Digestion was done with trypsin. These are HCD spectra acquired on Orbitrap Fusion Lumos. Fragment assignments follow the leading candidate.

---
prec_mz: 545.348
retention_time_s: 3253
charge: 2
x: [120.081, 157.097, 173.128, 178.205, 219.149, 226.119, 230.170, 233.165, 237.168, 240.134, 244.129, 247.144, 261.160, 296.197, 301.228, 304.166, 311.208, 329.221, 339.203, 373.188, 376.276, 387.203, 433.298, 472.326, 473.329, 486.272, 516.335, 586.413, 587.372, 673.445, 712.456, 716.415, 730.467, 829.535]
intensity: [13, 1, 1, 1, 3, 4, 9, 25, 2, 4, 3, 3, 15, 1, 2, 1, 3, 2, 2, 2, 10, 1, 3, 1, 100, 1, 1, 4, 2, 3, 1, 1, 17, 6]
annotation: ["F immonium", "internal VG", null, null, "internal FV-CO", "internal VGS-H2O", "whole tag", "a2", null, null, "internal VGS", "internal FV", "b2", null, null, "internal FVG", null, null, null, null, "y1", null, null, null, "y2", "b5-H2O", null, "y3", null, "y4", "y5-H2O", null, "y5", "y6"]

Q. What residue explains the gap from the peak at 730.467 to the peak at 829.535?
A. A gap of 99.068 fits valine (V), residue mass 99.068.

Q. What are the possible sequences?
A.
  LFVGSIPK[TMT6plex] [almost certain]

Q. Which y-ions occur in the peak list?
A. y1, y2, y3, y4, y5 and y6.